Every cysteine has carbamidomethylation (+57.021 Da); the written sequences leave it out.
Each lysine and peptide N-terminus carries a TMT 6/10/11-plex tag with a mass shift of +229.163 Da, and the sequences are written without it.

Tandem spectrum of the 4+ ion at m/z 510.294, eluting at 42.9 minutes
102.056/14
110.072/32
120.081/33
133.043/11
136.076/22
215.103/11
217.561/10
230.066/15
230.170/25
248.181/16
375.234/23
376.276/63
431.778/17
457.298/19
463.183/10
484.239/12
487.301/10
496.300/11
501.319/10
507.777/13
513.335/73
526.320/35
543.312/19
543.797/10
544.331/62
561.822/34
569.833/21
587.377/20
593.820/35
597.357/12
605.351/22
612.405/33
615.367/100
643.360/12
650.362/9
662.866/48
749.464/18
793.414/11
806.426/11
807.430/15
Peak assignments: 376.28 y(1) +K, 513.34 y(2) +H, 612.41 y(3) +V, 749.46 y(4) +H, 375.23 y(4)²⁺, 431.78 y(5)²⁺ +I, 496.30 y(6)²⁺ +E, 569.83 y(7)²⁺ +F, 605.35 y(8)²⁺ +A, 662.87 y(9)²⁺ +D, 457.30 b(3) +GGL, 544.33 b(4) +S, 615.37 b(5) +A, 526.32 b(4)-H2O, 597.36 b(5)-H2O, 587.38 a(5), 215.10 VD internal, 463.18 DAFE internal, 102.06 imm. E, 110.07 imm. H, 120.08 imm. F, 230.17 whole tag
Peptide candidates:
#1 GGLSAVDAFEIHVHK (99%)
Molecular formula: C87[13C]8H150N22[15N]2O25 | Share of listed intensity explained: 72% | Source protein: Dystroglycan 1 (Dag1, F1M8K0) | Location: 581-595 | Observed mass: 2037.147 Da | Order not shown by the fragments: G1-L3

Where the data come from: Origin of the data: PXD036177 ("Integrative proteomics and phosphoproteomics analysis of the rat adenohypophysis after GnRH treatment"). The sample was sourced from Rattus norvegicus. Experimental condition: material: adenohypophysis; multiplexed conditions: negative control and GnRH (gonadorelin) treated. The proteins had been digested by trypsin. Spectra from Q Exactive HF, fragmentation method HCD.